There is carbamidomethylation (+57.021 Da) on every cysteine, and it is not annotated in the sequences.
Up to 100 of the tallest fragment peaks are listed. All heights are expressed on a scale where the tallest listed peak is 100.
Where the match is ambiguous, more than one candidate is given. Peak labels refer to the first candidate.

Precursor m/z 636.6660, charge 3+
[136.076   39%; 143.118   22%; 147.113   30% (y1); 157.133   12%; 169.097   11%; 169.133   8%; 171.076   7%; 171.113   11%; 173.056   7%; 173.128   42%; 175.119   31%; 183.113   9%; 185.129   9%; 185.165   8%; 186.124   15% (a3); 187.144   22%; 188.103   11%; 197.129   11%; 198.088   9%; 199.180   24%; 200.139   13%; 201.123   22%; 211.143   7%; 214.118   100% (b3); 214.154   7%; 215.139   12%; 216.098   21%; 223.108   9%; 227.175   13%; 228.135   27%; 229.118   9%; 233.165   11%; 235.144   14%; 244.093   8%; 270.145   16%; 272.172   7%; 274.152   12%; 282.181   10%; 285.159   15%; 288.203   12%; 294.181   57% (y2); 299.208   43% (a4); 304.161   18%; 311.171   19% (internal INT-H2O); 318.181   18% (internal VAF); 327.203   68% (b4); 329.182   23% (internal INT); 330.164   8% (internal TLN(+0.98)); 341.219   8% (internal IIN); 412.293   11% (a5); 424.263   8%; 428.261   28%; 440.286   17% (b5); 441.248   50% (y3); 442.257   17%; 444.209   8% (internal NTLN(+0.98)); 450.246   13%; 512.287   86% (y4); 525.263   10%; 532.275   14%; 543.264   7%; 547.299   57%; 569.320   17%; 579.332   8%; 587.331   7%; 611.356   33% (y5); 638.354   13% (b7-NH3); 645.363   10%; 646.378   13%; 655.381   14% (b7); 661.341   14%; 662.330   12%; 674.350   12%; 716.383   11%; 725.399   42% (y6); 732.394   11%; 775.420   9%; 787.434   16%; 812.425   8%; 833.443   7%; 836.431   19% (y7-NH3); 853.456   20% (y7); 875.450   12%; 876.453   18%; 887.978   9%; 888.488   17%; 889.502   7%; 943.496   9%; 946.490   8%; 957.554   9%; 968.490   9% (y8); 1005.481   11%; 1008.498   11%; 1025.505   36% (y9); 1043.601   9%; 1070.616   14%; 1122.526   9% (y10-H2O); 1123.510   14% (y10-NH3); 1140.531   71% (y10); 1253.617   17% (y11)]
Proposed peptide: GGVIINTLN(+0.98)GDQNVAFFK
Certainty: almost certain, 99%
Alternative assignments: none in contention
Molecular formula: C86H134N22O27 | Monoisotopic mass: 1906.9789 Da | Backbone bonds with an ion: 14 of 17 | Measured neutral mass: 1906.976 Da | Order not shown by the fragments: G1-V3, N6-T7

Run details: Sample details: organism: Synechococcus; treatment: cyanophage infection. Digestion: trypsin. Tandem mass spectra were obtained on Q Exactive by means of HCD fragmentation.